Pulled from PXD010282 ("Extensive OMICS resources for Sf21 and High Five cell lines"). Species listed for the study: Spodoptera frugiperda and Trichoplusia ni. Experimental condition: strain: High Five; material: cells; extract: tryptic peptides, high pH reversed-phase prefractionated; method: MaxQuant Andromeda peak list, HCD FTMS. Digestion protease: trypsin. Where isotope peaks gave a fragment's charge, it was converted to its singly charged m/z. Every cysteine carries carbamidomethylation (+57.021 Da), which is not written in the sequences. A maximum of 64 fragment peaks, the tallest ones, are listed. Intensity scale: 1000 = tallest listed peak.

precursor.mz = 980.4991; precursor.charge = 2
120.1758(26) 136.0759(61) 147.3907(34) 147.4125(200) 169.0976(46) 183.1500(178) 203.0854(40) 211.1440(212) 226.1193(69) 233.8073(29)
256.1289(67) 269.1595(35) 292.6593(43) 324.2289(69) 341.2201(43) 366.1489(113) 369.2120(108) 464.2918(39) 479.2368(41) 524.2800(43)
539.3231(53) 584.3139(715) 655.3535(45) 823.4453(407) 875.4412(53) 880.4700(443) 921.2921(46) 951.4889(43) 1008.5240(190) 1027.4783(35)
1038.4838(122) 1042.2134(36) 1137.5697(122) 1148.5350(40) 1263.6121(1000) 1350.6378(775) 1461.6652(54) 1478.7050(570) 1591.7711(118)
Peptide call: SAPLLQSPQYTGGRPQPY 0.90
PTMs: none
Molecular formula: C88H134N24O27
Error: -0.7 ppm
Neutral mass: 1958.984 Da
Specificity: one end was not made by the enzyme
Residues the ladder does not order: S1-P3, P8-Q9, T11-Y18
Marked peaks: 136.0759: imm Y, 169.0976: internal AP, 183.1500: internal PL-CO, 211.1440: internal PL, 226.1193: internal PQ, 256.1289: b3, 324.2289: internal PLL, 341.2201: a4, 369.2120: b4, 464.2918: b5-H2O, 875.4412: y8, 1038.4838: y9, 1148.5350: y10-H2O, 1263.6121: y11, 1350.6378: y12, 1461.6652: y13-NH3, 1478.7050: y13, 1591.7711: y14